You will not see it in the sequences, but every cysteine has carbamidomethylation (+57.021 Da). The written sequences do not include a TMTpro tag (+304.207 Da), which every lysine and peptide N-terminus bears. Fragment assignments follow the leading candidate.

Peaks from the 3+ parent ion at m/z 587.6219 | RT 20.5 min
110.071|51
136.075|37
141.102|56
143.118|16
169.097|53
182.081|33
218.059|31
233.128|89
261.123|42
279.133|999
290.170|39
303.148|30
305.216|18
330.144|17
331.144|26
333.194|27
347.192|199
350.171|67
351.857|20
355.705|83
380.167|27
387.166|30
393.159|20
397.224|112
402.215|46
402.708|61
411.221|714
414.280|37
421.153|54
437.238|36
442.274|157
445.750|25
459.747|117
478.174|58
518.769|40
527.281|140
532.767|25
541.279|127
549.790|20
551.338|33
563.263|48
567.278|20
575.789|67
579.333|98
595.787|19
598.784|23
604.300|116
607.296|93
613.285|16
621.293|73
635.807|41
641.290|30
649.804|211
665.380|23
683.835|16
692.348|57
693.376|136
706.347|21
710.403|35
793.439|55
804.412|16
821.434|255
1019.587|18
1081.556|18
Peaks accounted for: 182.081 (y1) | 279.133 (y2) | 350.171 (y3) | 442.274 (b1) | 579.333 (b2) | 290.170 (b2++) | 693.376 (b3) | 347.192 (b3++) | 821.434 (b4) | 411.221 (b4++) | 459.747 (b5++) | 1081.556 (b6) | 541.279 (b6++) | 621.293 (b7++) | 649.804 (b8++) | 706.347 (b9++) | 261.123 (y2-H2O) | 804.412 (b4-NH3) | 402.215 (b4-H2O++) | 402.708 (b4-NH3++) | 532.767 (b6-NH3++) | 641.290 (b8-NH3++) | 414.280 (a1) | 551.338 (a2) | 665.380 (a3) | 793.439 (a4) | 141.102 (internal AP-CO) | 169.097 (internal AP) | 218.059 (internal CG) | 331.144 (internal CGI) | 380.167 (internal HNQ) | 421.153 (internal PYC) | 478.174 (internal PYCG) | 110.071 (imm H) | 136.075 (imm Y) | 305.216 (intact tag)
Putative peptide: HHNQPYCGIAPY (very strong, 99%)
Theoretical neutral mass: 1759.8425 Da | Precursor mass error: +0.8 ppm | Intensity explained: 76% | Backbone bonds with an ion: 11 of 11 | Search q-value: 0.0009 | From protein: U1 small nuclear ribonucleoprotein 70 kDa (SNRNP70, P08621) | Protein's organism: Homo sapiens | Cleavage: one end was not made by the enzyme | Stretches of unproven order: none

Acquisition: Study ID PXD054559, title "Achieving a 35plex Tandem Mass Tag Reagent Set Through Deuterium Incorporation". The sample is from Homo sapiens. Experimental condition: material: cells. The protease here was trypsin. Precursor fragmentation: HCD.